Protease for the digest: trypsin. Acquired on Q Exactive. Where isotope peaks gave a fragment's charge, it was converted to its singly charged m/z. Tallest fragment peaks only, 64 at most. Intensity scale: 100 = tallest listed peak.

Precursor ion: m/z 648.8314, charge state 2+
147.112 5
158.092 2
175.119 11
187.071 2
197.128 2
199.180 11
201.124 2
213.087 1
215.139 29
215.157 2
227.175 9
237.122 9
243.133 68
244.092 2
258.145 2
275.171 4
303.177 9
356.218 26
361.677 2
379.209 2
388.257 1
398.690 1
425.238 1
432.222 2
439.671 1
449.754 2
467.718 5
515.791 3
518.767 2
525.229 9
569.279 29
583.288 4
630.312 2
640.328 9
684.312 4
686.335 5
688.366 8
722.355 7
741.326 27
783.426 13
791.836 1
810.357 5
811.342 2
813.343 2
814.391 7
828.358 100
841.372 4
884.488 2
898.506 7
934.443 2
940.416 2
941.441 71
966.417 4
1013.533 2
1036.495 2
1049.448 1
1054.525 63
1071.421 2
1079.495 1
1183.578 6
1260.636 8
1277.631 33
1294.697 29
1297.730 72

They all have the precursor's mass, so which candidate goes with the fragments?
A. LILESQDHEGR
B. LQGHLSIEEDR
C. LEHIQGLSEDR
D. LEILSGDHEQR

D; LEILSGDHEQR. Matched b and y fragment ions: 5 for A, 2 for B, 4 for C and 12 for D.

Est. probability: 0.99
Fragment matches: 175.119 y1, 303.177 y2, 432.222 y3, 569.279 y4, 684.312 y5, 741.326 y6, 828.358 y7, 941.441 y8, 1054.525 y9, 1183.578 y10, 243.133 b2, 356.218 b3, 158.092 y1-17, 518.767 y9-18^2+, 583.288 y10-18^2+, 215.139 a2, 199.180 int. IL-28, 201.124 int. LS, 227.175 int. IL, 258.145 int. LSG